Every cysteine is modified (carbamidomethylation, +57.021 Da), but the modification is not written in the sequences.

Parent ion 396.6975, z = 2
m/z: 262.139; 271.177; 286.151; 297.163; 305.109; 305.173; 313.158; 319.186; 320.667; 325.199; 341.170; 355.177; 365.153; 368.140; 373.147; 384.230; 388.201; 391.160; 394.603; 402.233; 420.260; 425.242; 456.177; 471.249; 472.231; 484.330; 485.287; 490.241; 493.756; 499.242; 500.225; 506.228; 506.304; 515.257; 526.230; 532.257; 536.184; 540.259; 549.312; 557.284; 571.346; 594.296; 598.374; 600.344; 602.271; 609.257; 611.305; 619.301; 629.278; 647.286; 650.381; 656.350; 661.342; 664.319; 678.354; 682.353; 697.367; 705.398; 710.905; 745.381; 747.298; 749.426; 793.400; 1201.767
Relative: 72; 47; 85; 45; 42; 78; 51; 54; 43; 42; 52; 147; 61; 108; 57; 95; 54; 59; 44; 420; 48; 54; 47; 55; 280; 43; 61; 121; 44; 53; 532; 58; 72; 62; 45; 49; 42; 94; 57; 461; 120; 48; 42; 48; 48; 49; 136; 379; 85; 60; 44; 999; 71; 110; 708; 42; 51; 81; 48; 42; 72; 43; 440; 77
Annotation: 402.233 y4; 549.312 y5 +F; 664.319 y6 +D; 391.160 b3 +QDF; 384.230 y4-H2O; 373.147 b3-H2O
Ranked matches: {"QDFPGTK": "90%"}
Elemental formula: C35H53N9O12; Monoisotopic mass: 791.3814 Da; Mass error: -1.2 ppm; Cleavages seen: 3 of 6; Source protein: Terminal uridylyltransferase 7 (Tut7, Q5BLK4); Measured neutral mass: 791.380 Da; Residues the ladder does not order: P4-K7

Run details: Biological source: Mus musculus. Sample details: extract: BONCAT-labelled protein enrichment (DBCO beads). Enzyme: trypsin. Which instrument? timsTOF Pro.